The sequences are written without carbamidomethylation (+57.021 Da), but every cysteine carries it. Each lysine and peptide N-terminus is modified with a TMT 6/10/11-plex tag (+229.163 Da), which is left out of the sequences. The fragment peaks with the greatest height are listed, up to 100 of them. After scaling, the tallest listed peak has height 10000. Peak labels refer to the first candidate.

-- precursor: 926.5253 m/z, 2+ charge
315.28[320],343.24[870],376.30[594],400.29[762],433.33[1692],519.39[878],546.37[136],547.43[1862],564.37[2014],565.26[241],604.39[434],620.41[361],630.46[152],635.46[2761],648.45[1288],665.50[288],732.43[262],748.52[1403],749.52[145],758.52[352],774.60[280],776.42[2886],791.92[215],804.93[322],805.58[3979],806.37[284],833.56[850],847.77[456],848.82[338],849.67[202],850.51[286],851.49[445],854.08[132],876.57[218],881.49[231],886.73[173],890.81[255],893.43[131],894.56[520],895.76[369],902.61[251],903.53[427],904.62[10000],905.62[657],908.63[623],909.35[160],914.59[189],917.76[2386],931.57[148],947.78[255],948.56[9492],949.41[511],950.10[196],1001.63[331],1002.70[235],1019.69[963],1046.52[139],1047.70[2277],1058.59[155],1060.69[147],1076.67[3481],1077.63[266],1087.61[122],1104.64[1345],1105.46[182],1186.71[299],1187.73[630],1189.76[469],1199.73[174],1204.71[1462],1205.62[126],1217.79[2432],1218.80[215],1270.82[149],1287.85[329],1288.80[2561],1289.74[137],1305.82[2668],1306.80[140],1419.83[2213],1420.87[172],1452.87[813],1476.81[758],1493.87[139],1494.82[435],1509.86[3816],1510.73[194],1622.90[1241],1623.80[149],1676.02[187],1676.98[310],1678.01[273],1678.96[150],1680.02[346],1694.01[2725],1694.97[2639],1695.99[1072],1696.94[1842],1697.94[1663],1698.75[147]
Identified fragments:
315.28: a1
343.24: b1
376.30: y1
400.29: b2
433.33: y2
519.39: a3
547.43: b3
564.37: y3
565.26: y3 M+1
620.41: a4
630.46: b4-18
635.46: y4
648.45: b4
748.52: y5
749.52: y5 M+1
758.52: b5-18
776.42: b5
805.58: y6
833.56: b6
904.62: y7
905.62: y7 M+1
917.76: precursor-18(2+)
948.56: b7
949.41: b7 M+1
1001.63: y8-18
1019.69: y8
1047.70: b8
1076.67: y9
1077.63: y9 M+1
1104.64: b9
1105.46: b9 M+1
1186.71: y10-18
1187.73: y10-17
1189.76: a10
1199.73: b10-18
1204.71: y10
1205.62: y10 M+1
1217.79: b10
1218.80: b10 M+1
1287.85: y11-18
1288.80: b11
1289.74: b11 M+1
1305.82: y11
1306.80: y11 M+1
1419.83: b12
1420.87: b12 M+1
1452.87: y12
1476.81: b13
1509.86: y13
1510.73: y13 M+1
Peptide call: LGFTQGDVGLAMGK - firm, 99%
Modified residues: only the fixed ones; Chemical formula: C77[13C]8H140N18[15N]2O23S; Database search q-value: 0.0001; Measured neutral mass: 1851.036 Da

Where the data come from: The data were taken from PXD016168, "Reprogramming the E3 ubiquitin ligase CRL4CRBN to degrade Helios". Sample species: Homo sapiens. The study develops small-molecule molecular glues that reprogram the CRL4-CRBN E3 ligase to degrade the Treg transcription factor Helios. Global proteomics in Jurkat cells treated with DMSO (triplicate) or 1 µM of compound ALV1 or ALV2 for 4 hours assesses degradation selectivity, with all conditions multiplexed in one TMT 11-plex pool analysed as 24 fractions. The proteins underwent trypsin digestion. The instrument in this experiment was Orbitrap Fusion Lumos; ions were fragmented by CID. MS2 resolution: low (0.5 m/z tolerance).